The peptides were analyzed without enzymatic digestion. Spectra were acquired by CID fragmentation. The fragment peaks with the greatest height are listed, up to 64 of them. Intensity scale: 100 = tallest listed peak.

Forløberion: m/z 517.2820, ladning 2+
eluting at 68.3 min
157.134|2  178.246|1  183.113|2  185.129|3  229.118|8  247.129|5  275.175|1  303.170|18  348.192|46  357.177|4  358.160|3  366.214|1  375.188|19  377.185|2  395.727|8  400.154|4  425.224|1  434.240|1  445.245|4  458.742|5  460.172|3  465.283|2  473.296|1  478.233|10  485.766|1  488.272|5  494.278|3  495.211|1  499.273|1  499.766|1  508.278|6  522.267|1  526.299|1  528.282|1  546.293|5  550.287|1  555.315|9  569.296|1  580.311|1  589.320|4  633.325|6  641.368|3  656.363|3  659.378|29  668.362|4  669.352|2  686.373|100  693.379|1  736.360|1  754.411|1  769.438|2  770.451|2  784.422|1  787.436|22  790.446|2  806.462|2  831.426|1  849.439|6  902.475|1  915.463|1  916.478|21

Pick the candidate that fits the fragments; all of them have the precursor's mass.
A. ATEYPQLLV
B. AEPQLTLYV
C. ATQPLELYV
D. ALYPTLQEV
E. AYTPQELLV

The peptide is ALYPTLQEV (D).

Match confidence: 0.99
Peaks accounted for: y6 686.373, b3 348.192, b6 659.378, b7 787.436, b8 916.478, y3 375.188, y2-H2O 229.118, y7 849.439, precursor-H2O^2 508.278, y4 488.272, y2 247.129, b5 546.293, y6-H2O 668.362, y5 589.320, y3-H2O 357.177, b4 445.245, y3-NH3 358.160, b6-H2O 641.368, b2 185.129, y6-NH3 669.352, a2 157.134, y7-H2O 831.426, b5-H2O 528.282, internal PTLQE 569.296